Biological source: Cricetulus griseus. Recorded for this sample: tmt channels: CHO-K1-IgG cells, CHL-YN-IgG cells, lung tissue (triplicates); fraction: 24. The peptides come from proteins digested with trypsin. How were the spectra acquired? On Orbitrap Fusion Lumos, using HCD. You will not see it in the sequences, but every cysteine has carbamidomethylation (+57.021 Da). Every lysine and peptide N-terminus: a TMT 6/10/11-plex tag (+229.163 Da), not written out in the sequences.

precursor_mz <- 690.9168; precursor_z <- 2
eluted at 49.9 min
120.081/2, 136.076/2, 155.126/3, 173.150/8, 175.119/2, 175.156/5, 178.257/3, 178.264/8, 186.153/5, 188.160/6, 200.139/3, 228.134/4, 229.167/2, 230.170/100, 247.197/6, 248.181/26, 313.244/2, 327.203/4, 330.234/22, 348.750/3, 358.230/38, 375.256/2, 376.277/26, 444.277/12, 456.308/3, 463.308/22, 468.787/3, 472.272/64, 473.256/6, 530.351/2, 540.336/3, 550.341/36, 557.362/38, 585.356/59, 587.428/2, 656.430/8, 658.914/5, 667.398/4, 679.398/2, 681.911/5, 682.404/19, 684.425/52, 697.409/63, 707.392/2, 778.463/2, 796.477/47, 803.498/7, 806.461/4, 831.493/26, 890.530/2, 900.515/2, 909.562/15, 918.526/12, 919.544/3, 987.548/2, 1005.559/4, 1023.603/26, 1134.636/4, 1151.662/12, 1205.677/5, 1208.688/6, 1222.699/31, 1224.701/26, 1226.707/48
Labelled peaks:
376.277,y1
463.308,y2
550.341,y3
697.409,y4
796.477,y5
909.562,y6
1023.603,y7
358.230,b1
472.272,b2
585.356,b3
684.425,b4
831.493,b5
918.526,b6
1005.559,b7
679.398,y4-H2O
778.463,y5-H2O
667.398,b4-NH3
900.515,b6-H2O
987.548,b7-H2O
330.234,a1
444.277,a2
557.362,a3
656.430,a4
803.498,a5
890.530,a6
681.911,precursor-H2O^2+
682.404,precursor-NH3^2+
200.139,int(NI-CO)
228.134,int(NI)
327.203,int(NIV)
120.081,imm F
230.170,whole tag
Ranked matches:
1. QNIVFSSK - 0.99
Mods: only the fixed ones
Molecular formula: C57[13C]8H107N13[15N]2O17
Theoretical neutral mass: 1379.8178 Da
Error: +0.9 ppm
Cleavages seen: 7 of 7
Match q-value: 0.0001
Source protein: Leucine-rich PPR motif-containing protein, mitochondrial (Lrpprc, G3GV47)
Location: 1060-1067
Taxon: Cricetulus griseus
Measured neutral mass: 1379.819 Da
Residues the ladder does not order: none